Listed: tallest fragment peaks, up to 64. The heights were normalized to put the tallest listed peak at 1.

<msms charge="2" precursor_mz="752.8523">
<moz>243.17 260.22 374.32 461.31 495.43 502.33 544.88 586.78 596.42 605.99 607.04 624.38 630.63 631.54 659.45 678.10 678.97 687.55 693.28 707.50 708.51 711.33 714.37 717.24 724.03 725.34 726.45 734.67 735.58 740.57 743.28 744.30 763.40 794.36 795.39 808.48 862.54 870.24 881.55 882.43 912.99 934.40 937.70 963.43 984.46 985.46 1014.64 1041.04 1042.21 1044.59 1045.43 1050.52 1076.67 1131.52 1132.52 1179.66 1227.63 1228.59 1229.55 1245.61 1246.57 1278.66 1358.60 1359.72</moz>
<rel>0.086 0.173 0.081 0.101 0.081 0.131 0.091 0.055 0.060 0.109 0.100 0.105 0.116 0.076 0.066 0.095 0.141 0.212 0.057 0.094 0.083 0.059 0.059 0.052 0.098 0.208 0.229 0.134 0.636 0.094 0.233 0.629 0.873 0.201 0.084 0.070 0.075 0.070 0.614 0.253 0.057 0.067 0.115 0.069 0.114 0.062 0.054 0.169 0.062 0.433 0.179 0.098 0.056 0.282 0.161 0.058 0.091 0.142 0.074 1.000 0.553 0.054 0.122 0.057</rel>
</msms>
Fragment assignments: 502.33: y4; 794.36: y6 +YE; 881.55: y7 +S; 1044.59: y8 +Y; 1131.52: y9 +S; 1245.61: y10 +N; 687.55: y11(2+) +Q; 374.32: b3 +MQN; 461.31: b4 +S; 624.38: b5 +Y; 711.33: b6 +S; 1358.60: b11; 693.28: b6-H2O; 596.42: a5; 243.17: b2-NH3 or y2-NH3; 260.22: y2 or b2; 1227.63: y10-H2O or b10-H2O; 1228.59: b10-NH3 or y10-NH3; 744.30: parent-H2O(2+); 795.39: y6+i; 882.43: y7+i; 1045.43: y8+i; 1246.57: y10+i; 1359.72: b11+i
Suggested sequence: MQNSYSYEELIK
Reliability: confident, 99%
Molecular formula: C66H101N15O23S
Monoisotopic mass: 1503.6915 Da
Cleavages seen: 8 of 11
Observed mass: 1503.690 Da
Residues whose order the peaks leave open: Y7-E8, E9-I11

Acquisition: The study's record names Bathymodiolus thermophilus and Bathymodiolus azoricus. Sample details: material: gill tissue. The digesting enzyme was trypsin. Expect fragment mass errors of up to 0.5 m/z.